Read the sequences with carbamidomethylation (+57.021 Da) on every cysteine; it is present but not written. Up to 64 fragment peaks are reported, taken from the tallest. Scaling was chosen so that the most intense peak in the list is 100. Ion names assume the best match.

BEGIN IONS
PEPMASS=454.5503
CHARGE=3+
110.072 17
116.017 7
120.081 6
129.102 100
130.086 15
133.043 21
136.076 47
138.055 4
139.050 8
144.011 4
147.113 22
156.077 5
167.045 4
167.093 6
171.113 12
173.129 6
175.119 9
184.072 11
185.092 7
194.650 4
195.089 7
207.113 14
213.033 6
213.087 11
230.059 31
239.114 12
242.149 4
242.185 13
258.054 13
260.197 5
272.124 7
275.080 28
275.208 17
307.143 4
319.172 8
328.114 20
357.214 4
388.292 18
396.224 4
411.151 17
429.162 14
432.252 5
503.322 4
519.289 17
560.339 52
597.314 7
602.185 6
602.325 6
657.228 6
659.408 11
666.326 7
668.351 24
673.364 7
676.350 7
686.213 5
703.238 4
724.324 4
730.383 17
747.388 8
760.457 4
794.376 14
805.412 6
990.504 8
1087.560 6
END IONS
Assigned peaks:
129.10  y1-H2O+
130.09  y1-NH3+
133.04  a1+
147.11  y1+
194.65  y3++
258.05  b2-NH3+
272.12  internal-VGD
275.08  b2+
275.21  y2+
328.11  internal-PDD
357.21  internal-DLK
388.29  y3+
429.16  internal-PDDT
503.32  y4+
560.34  y5+
602.19  b5+
659.41  y6+
686.21  b6-NH3+
703.24  b6+
760.46  y7+
990.50  y9+
1087.56  y10+
Peptide candidates:
1. CNPDDTVGDLKK (99%)
Modified residues: only the fixed ones
Calculated mass: 1360.6293 Da
Error: -0.2 ppm
Matched intensity: 47%
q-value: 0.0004
Source protein: Ubiquitin-like protein 5 (LOC118262442, A0A2H1VA72)

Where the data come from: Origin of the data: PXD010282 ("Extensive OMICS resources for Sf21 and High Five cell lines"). Organisms in this study: Spodoptera frugiperda and Trichoplusia ni. Sample conditions: strain: Sf21; material: cells; extract: tryptic peptides, high pH reversed-phase prefractionated; method: MaxQuant Andromeda peak list, HCD FTMS. Digestion: trypsin. Charge deconvolution was applied to those fragments whose charge was readable.